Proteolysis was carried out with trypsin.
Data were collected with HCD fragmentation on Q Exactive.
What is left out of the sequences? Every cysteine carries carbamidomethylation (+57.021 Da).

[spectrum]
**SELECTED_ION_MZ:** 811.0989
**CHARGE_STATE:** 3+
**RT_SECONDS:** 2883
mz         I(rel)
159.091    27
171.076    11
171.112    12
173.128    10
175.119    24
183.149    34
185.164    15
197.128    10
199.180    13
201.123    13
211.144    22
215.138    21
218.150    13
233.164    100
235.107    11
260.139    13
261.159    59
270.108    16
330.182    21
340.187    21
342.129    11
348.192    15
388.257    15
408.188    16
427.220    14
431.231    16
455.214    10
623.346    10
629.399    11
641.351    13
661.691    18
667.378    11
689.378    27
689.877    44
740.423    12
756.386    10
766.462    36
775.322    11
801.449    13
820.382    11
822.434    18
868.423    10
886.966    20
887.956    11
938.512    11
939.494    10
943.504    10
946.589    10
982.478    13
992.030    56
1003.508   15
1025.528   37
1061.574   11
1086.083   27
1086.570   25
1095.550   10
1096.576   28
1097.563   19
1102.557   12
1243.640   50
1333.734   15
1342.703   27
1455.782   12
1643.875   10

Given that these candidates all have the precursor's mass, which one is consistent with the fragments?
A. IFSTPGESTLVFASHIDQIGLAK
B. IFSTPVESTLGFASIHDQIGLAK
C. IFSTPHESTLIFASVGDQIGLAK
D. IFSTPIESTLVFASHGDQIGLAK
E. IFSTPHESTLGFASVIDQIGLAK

Choice D, IFSTPIESTLVFASHGDQIGLAK. The b and y ions that match come to 8 for A, 8 for B, 9 for C, 18 for D and 8 for E.

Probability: 0.99
Fragment annotation: 171.112 is int IG, 183.149 is int PI-CO, 197.128 is int TL-H2O, 201.123 is y2-NH3, 211.144 is int PI, 215.138 is int TL, 218.150 is y2, 233.164 is a2, 235.107 is int FS, 261.159 is b2, 330.182 is b3-H2O, 340.187 is int PIE, 348.192 is b3, 388.257 is y4, 427.220 is int PIES, 431.231 is b4-H2O, 629.399 is y6, 641.351 is int PIESTL, 801.449 is y8, 822.434 is y16 2+, 886.966 is y17 2+, 938.512 is y9, 943.504 is y18 2+, 992.030 is y19 2+, 1025.528 is y10, 1086.083 is y21 2+, 1096.576 is y11, 1243.640 is y12, 1342.703 is y13, 1455.782 is y14, 1643.875 is y16